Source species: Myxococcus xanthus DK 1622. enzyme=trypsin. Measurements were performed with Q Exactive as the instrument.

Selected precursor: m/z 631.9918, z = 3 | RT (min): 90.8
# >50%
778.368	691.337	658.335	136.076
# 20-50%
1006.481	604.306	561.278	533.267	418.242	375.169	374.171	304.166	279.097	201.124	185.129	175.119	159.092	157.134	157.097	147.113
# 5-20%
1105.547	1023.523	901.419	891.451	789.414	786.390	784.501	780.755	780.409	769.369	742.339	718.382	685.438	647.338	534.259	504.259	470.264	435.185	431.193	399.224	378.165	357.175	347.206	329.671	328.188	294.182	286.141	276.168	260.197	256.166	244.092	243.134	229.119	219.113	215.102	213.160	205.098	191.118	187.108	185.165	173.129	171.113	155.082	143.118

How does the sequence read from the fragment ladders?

A neutral mass of 1892.954 Da follows from the precursor at m/z 631.9918 with charge 3+.

y series, reading in from the C-terminus, initial value water plus a proton (19.018):
y1 175.119: +156.101 = R
y2 276.168: +101.049 = T
y3 347.206: +71.038 = A
y4 418.242: +71.036 = A
y5 533.267: +115.025 = D
y6 604.306: +71.039 = A
y7 691.337: +87.031 = S
y8 778.368: +87.031 = S
y9 891.451: +113.083 = L/I
y10 1006.481: +115.030 = D
y11 1105.547: +99.066 = V
From: last y ion; to: whole peptide (MH+); difference: 788.41 = a stretch of undetermined residues

b series | from N-terminus | start H+ (1.007):
b? 157.097: +156.090 = a gap that could be R, or G + V
b? 435.185: +278.088 = a gap that could be D + Y, or M + M(+15.99)
b? 534.259: +99.074 = V
b? 647.338: +113.079 = L/I
b? 718.382: +71.044 = A
b? 789.414: +71.032 = A

So far the sequence reads [156.090][278.088]VLAAVDLSSADAATR, with masses in place of the unread parts. Read L as L or I.

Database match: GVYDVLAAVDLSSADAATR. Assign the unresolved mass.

156.090: GV, 156.090 by calculation
278.088: YD, 278.090 by calculation
Total: 1892.948 Da calculated, 1892.954 Da from the precursor.

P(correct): 0.99
What each peak is:
mz,ion
136.076,imm Y
143.118,internal AV-CO
157.097,b2
157.134,internal LA-CO
171.113,internal AV
173.129,internal LS-CO
175.119,y1
185.129,internal LA
185.165,internal VL-CO
187.108,internal DV-CO
201.124,internal LS
213.160,internal VL
215.102,internal DV
229.119,internal DL
256.166,internal LAA
276.168,y2
279.097,internal YD
286.141,internal AVD
328.188,internal DVL
347.206,y3
357.175,internal AAVD
378.165,internal VYD
399.224,internal DVLA
418.242,y4
435.185,b4
533.267,y5
534.259,b5
604.306,y6
647.338,b6
691.337,y7
718.382,b7
778.368,y8
789.414,b8
891.451,y9
1006.481,y10
1105.547,y11